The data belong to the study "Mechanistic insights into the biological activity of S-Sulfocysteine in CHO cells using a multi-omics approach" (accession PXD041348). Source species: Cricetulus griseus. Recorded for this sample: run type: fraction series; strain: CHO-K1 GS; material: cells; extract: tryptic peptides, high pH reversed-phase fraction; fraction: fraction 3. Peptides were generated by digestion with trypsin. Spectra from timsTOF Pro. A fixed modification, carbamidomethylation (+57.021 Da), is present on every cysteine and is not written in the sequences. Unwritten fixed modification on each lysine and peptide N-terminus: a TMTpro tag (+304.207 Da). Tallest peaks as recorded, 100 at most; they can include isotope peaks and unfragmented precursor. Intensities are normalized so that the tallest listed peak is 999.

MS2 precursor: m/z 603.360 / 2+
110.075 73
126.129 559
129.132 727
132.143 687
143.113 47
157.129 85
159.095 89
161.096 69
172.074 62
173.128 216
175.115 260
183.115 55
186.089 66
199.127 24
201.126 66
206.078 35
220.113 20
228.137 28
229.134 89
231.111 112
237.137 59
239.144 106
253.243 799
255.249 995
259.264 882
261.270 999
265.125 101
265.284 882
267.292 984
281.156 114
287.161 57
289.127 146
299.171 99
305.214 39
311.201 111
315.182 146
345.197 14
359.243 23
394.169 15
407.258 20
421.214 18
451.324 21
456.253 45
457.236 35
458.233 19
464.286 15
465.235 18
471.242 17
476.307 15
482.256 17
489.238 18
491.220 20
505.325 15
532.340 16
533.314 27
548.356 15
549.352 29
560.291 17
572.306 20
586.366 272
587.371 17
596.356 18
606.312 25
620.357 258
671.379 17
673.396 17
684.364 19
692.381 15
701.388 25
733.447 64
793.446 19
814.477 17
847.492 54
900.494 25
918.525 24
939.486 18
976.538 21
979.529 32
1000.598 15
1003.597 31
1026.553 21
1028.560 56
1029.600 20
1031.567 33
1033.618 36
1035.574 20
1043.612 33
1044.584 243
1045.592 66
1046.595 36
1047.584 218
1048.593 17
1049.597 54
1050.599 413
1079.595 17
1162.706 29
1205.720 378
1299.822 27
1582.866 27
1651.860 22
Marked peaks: 359.243 y3 +ALR | 586.366 y5 +IN | 701.388 y6 +D | 814.477 y7 +L | 505.325 b2 +SL | 620.357 b3 +D | 733.447 b4 +I | 847.492 b5 +N | 918.525 b6 +A | 456.253 y4-NH3 | 684.364 y6-NH3 | 900.494 b6-H2O | 1205.720 prec | 305.214 intact tag | 126.129 reporter ion | 129.132 reporter ion | 132.143 reporter ion | 587.371 y5 isotope
Call: SLDINALR (good, 90%)
Elemental formula: C46[13C]7H93N13[15N]2O16 | Monoisotopic mass: 1204.7100 Da | Share of listed intensity explained: 25% | Backbone bonds with an ion: 6 of 7 | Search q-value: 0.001 | Protein: Small ArfGAP 2 (Smap2, A0A8C2MPT7) | Residues: 127-134 | Organism: Cricetulus griseus | Stretches of unproven order: L7-R8